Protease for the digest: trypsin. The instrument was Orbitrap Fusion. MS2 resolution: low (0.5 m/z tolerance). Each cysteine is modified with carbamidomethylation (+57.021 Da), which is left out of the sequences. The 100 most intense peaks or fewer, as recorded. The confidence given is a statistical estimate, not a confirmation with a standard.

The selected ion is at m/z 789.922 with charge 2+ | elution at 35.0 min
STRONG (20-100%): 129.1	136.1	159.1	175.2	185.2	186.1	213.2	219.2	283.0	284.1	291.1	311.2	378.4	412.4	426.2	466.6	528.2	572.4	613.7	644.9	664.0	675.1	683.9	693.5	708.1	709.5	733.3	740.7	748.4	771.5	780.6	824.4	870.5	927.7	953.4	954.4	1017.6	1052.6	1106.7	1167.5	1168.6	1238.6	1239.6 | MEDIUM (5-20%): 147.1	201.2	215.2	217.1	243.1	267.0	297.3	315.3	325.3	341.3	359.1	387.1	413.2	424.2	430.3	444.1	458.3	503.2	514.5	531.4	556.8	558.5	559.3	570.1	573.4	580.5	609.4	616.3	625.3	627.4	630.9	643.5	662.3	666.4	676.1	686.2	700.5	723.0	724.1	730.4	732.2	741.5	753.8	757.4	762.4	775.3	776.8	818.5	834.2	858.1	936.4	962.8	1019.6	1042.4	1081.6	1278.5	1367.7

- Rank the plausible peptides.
  IVKADVEDFLASGSK
How sure: confident
Other possibilities: none close

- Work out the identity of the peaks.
  147.1 = y1, 291.1 = y3, 709.5 = y7, 824.4 = y8, 953.4 = y9, 1052.6 = y10, 1167.5 = y11, 1238.6 = y12, 683.9 = y13++, 733.3 = y14++, 213.2 = b2, 341.3 = b3, 412.4 = b4, 870.5 = b8, 1017.6 = b9, 129.1 = y1-H2O, 609.4 = b6-NH3, 185.2 = a2, 780.6 = parent-H2O++, 954.4 = y9 isotope, 1168.6 = y11 isotope, 1239.6 = y12 isotope

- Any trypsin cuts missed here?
  After K3; 1 in total.